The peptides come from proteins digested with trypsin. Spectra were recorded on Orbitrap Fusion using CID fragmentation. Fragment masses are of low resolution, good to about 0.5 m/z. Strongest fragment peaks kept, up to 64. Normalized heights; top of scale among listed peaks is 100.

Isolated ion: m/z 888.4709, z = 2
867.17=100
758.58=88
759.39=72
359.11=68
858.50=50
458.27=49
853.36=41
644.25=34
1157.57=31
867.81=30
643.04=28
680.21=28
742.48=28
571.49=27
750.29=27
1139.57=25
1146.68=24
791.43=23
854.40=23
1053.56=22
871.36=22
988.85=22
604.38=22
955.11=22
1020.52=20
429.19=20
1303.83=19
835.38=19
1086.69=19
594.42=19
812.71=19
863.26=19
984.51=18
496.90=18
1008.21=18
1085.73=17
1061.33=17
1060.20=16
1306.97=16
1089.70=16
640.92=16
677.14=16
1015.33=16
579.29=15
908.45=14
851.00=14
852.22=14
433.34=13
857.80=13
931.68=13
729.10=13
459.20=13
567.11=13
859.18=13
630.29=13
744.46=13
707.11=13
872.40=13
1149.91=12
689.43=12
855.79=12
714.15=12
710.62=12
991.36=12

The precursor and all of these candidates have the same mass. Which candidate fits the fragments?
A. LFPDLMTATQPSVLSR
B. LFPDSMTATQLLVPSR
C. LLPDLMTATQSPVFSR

It is B, LFPDSMTATQLLVPSR.

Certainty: 99%
Fragment annotation: 359.11 -> y3; 458.27 -> y4; 459.20 -> y4 iso1; 571.49 -> y5; 758.58 -> y14^2; 812.71 -> y7; 863.26 -> b8; 984.51 -> y9; 1085.73 -> y10; 1303.83 -> y12